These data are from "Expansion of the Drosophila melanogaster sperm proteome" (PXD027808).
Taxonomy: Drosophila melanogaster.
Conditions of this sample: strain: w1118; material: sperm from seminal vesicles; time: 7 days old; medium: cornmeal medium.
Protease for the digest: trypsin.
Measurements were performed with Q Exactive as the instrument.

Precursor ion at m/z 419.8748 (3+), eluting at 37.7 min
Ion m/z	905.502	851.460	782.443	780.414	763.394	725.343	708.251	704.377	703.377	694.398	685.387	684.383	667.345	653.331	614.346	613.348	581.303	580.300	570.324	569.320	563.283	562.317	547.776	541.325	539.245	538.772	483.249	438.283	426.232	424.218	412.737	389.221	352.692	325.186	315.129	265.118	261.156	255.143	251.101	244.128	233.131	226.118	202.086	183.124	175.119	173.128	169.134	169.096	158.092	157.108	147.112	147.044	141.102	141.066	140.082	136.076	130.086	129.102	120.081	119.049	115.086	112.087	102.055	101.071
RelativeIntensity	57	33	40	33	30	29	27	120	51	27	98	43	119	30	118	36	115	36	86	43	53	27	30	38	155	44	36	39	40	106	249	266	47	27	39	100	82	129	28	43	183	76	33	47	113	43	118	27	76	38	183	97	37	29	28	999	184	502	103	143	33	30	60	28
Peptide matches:
- YENALKDYNK (almost certain)
Mods: none; Elemental formula: C56H84N14O19; Calculated monoisotopic mass: 1256.6037 Da; Intensity explained: 47%; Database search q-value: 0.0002; Order not shown by the fragments: none
Labelled peaks:
147.112	y1
261.156	y2
424.218	y3
539.245	y4
667.345	y5
780.414	y6
851.460	y7
426.232	y7++
483.249	y8++
547.776	y9++
129.102	y1-H2O
130.086	y1-NH3
244.128	y2-NH3
763.394	y6-NH3
538.772	y9-H2O++
265.118	a2
315.129	ENA internal
102.055	immonium E
136.076	immonium Y
Probably co-isolated: RAPIMPR (2+), giving y1 175.119, b4 438.283, b5 569.320, y5 613.348, y6 684.383